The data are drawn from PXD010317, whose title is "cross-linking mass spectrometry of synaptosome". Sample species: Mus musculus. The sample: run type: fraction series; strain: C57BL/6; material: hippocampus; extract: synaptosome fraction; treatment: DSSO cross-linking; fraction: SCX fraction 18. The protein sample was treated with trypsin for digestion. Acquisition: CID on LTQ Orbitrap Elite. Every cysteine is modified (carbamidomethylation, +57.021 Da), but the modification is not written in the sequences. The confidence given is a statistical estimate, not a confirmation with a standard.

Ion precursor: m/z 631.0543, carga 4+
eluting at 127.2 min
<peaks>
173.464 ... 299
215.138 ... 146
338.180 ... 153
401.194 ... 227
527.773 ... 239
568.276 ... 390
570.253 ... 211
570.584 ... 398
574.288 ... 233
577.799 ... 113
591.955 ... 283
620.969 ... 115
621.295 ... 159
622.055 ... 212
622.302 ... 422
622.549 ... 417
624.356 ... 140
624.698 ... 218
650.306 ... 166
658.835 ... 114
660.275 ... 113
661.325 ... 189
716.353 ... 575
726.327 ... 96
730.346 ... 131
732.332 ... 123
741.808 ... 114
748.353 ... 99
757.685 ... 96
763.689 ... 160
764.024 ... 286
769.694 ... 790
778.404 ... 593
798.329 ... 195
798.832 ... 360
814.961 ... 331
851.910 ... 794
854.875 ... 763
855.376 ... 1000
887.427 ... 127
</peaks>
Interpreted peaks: 527.77 -> y9++, 658.84 -> y11++, 716.35 -> y12++, 851.91 -> y15++, 568.28 -> y15+++, 887.43 -> y16++, 591.96 -> y16+++, 620.97 -> y17+++, 769.69 -> y21+++, 215.14 -> b2, 574.29 -> b5, 661.33 -> b6, 748.35 -> b7, 764.02 -> b21+++, 730.35 -> b7-H2O
Proposed peptide: TIIDMSSAN(deam)GVDYVIMGMPHRGR
Confidence in the match: 85%
Molecular formula: C106H173N31O34S3
Calculated monoisotopic mass: 2520.1923 Da
Precursor error: -1.7 ppm
Cleavages seen: 9 of 22
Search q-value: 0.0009
Protein match: 2-oxoglutarate dehydrogenase complex component E1 (Ogdh, Q60597)
Location: 292-314
Precursor neutral mass: 2520.188 Da